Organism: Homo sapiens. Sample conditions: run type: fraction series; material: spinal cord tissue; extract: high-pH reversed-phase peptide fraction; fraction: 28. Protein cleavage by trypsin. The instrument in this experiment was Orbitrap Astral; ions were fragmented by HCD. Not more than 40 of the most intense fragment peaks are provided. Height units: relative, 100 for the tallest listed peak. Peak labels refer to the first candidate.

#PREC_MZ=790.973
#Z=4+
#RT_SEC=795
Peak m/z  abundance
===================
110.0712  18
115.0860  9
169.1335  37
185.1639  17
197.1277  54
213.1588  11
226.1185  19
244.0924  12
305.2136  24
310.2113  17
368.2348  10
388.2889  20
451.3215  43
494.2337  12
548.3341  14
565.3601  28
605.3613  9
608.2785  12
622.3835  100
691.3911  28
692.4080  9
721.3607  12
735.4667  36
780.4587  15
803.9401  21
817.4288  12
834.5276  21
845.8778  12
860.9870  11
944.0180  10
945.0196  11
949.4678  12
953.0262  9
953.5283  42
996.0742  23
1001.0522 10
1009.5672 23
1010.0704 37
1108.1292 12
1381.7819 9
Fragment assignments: 451.3215 y1; 565.3601 y2; 622.3835 y3; 735.4667 y4; 368.2348 y4^2; 834.5276 y5; 244.0924 b2; 494.2337 b4; 608.2785 b5; 721.3607 b6; 949.4678 b8; 1381.7819 b9; 691.3911 b9^2; 803.9401 b11^2; 953.0262 b14^2; 1009.5672 b15^2; 548.3341 y2-NH3; 605.3613 y3-NH3; 817.4288 b7-NH3; 944.0180 b14-H2O^2; 1001.0522 b15-NH3^2; 169.1335 int. PV-CO; 185.1639 int. VL-CO; 197.1277 int. PV; 213.1588 int. VL; 226.1185 int. PQ; 310.2113 int. IPV; 110.0712 H immonium; 305.2136 cleaved tag; 1010.0704 b15^2 isotope
Proposed peptides:
* NELHNLLDK(+304.21)PQLQGIPVLVLGNK(+304.21) [very high]
Mods: a TMTpro tag on K9 and a TMTpro tag on K23 | Molecular formula: C131[13C]14H244N34[15N]4O39 | Theoretical neutral mass: 3159.8629 Da | Bonds covered: 14 of 22 | Precursor neutral mass: 3159.863 Da | Order not shown by the fragments: N1-E2, L3-H4, L7-D8, P10-Q11, L12-G14, P16-L18